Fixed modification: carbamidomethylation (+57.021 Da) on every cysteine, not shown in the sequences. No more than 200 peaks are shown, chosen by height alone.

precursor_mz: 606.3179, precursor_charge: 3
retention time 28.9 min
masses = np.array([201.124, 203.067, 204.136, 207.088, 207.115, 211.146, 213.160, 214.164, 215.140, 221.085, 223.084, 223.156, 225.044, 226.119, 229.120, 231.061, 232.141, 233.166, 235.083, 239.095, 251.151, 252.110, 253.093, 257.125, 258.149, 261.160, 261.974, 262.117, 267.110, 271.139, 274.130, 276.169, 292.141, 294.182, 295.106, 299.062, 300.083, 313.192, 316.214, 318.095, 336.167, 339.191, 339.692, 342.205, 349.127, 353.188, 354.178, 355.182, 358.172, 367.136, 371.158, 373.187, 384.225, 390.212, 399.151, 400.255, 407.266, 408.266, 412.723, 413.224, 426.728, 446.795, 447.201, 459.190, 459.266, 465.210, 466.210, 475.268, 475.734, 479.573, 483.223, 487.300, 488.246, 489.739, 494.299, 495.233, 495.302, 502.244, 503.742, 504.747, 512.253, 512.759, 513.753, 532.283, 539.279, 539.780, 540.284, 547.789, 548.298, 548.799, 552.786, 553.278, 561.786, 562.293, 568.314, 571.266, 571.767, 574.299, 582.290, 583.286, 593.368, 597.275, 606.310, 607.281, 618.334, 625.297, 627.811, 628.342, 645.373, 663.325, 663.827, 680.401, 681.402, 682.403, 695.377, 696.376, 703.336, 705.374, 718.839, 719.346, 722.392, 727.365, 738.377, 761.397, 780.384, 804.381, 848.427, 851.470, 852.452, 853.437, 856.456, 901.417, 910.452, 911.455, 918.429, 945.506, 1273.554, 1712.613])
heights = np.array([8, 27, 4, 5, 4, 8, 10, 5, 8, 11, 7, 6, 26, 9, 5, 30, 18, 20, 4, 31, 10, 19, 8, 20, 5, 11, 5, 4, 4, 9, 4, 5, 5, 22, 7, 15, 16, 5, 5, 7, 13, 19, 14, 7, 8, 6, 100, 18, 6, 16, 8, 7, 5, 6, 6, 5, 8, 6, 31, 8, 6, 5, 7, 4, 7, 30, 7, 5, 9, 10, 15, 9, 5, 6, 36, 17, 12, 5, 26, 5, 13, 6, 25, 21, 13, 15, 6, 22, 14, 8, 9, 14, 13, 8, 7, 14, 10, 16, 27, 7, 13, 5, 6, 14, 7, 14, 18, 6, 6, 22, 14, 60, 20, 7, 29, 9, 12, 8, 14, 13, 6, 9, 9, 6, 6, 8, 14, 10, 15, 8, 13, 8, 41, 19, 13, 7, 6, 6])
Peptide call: HNDKPLFNGVIVEPTH (99%)
Elemental formula: C82H125N23O24
Precursor error: +2.8 ppm
Cleavages seen: 12 of 15
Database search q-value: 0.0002
Source protein: Alaserpin isoform X8 (LOC113511617, A0ABM3MM22)
Neutral mass: 1815.932 Da
Residues the ladder does not order: H1-N2, P5-L6, T15-H16
Ion assignments:
| m/z | ion |
|---|---|
| 257.125 | y2 |
| 354.178 | y3 |
| 483.223 | y4 |
| 582.290 | y5 |
| 695.377 | y6 |
| 851.470 | y8 |
| 252.110 | b2 |
| 367.136 | b3 |
| 495.233 | b4 |
| 705.374 | b6 |
| 353.188 | b6^2+ |
| 852.452 | b7 |
| 426.728 | b7^2+ |
| 512.253 | b9^2+ |
| 561.786 | b10^2+ |
| 618.334 | b11^2+ |
| 336.167 | y3-18 |
| 465.210 | y4-18 |
| 339.191 | y6-18^2+ |
| 547.789 | y10-18^2+ |
| 235.083 | b2-17 |
| 349.127 | b3-18 |
| 503.742 | b9-17^2+ |
| 552.786 | b10-18^2+ |
| 553.278 | b10-17^2+ |
| 271.139 | int NGV |
| 342.205 | int IVE |
| 358.172 | int NDK |
| 384.225 | int NGVI |
| 339.692 | y6-18^2+ isotope |
| 355.182 | y3 isotope |
| 466.210 | y4-18 isotope |
| 512.759 | b9^2+ isotope |
| 562.293 | b10^2+ isotope |
| 696.376 | y6 isotope |

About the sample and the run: Origin (species): Galleria mellonella. The sample: material: saliva; time: larva; medium: beeswax. The protease here was trypsin. MS used: Q Exactive HF.